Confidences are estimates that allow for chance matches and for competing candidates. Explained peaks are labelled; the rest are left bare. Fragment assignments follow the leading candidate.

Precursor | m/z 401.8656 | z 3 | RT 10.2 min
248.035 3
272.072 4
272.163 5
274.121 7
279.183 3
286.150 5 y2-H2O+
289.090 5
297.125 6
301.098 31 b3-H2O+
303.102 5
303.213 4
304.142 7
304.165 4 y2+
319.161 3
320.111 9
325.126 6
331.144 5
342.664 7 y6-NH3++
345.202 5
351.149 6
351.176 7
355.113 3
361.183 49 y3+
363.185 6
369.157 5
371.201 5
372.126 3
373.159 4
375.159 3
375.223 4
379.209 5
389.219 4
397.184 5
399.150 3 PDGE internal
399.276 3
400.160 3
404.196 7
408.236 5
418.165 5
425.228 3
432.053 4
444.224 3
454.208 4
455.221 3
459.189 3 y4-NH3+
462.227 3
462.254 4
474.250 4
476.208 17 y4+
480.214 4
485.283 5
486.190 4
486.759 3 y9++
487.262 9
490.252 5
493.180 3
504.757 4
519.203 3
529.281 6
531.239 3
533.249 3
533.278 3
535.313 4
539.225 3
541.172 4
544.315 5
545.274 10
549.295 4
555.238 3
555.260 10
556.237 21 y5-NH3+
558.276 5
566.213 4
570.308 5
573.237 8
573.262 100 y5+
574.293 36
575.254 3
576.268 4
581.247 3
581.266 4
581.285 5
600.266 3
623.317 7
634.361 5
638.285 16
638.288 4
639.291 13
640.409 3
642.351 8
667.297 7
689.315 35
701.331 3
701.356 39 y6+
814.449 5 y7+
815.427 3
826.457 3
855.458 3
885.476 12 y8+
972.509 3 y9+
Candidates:
  AC[Carbamidomethyl]SAIKPDGER (prob. 99%)
Molecular formula: C48H82N16O18S
Calculated mass: 1202.5714 Da
Explained intensity: 39%
Cleavages seen: 8 of 10
Source protein: Uncharacterized protein (CCNA_02913, A0A0H3CDE9)
Location: 43-53
Protein's organism: Caulobacter vibrioides
Observed mass: 1202.575 Da

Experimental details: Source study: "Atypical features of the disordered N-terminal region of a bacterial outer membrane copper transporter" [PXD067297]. Origin (species): Caulobacter vibrioides NA1000. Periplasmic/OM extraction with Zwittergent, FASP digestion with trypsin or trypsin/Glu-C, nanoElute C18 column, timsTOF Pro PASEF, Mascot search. Conditions of this sample: strain: NA1000; medium: PYE. Digestion: trypsin. Measured on timsTOF Pro.